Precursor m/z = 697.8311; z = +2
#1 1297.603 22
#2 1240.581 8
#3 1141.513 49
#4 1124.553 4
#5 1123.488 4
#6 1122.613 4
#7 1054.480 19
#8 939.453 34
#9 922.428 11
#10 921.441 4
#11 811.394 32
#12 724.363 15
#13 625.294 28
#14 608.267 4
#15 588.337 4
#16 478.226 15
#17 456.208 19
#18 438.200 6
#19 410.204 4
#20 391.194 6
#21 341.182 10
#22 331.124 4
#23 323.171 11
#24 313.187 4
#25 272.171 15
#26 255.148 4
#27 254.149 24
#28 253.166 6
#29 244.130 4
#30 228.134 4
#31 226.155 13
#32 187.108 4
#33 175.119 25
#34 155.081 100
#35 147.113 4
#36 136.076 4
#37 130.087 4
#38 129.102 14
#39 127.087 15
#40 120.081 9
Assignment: PGVSDQSVFSSER
Conf.: 0.99
Theoretical neutral mass: 1393.6474 Da | Precursor mass error: +0.2 ppm | Backbone bonds with an ion: 11 of 12 | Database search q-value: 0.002 | Species: Mus musculus | Precursor neutral mass: 1393.648 Da | Specificity: one end was not made by the enzyme
Explained peaks: 120.081: immonium F; 127.087: a2; 155.081: b2; 175.119: y1; 187.108: internal VS; 226.155: a3; 244.130: internal GVS; 254.149: b3; 313.187: a4; 323.171: b4-18; 331.124: internal SDQ; 341.182: b4; 391.194: y3; 438.200: b5-18; 456.208: b5; 478.226: y4; 608.267: y5-17; 625.294: y5; 724.363: y6; 811.394: y7; 921.441: y8-18; 922.428: y8-17; 939.453: y8; 1054.480: y9; 1141.513: y10; 1240.581: y11; 1297.603: y12

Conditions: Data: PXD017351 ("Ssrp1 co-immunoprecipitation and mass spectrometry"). The sample under study is from Mus musculus. Sample conditions: strain: E14 embryonic stem cells; material: cells; treatment: control: 3HA tag only (empty pCAG-3HA); extract: anti-HA immunoprecipitation. Protein digestion was performed with trypsin. These are HCD spectra acquired on Q Exactive.